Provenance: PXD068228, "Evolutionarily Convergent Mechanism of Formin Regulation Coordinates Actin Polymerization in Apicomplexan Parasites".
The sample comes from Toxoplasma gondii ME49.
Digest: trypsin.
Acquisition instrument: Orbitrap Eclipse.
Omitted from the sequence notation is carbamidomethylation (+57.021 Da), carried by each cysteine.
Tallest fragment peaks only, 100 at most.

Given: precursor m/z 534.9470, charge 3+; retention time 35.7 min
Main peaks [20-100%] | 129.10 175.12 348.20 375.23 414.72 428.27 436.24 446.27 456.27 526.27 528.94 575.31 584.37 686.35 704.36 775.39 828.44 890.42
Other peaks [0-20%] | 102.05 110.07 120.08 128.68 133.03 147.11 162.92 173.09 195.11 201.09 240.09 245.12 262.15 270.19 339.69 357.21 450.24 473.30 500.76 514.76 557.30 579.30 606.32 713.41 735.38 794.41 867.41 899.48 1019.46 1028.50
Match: RIWKEDAEEALSR, probability 99%
Chemical formula: C69H111N21O23
Theoretical neutral mass: 1601.8162 Da
Intensity explained: 77%
Bonds covered: 11 of 12
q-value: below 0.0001
Residues the ladder does not order: R1-I2
Annotated peaks: 102.05 (imm E), 173.09 (AE-CO internal), 175.12 (y1), 201.09 (AE internal), 245.12 (y2-NH3), 262.15 (y2), 270.19 (b2), 348.20 (b5-H2O++), 357.21 (b5++), 375.23 (y3), 414.72 (b6++), 428.27 (a3), 446.27 (y4), 450.24 (b7++), 456.27 (b3), 514.76 (b8++), 528.94 (prec-H2O+++), 557.30 (y5-H2O), 575.31 (y5), 584.37 (b4), 686.35 (y6-H2O), 704.36 (y6), 713.41 (b5), 775.39 (y7), 828.44 (b6), 890.42 (y8), 899.48 (b7), 1019.46 (y9)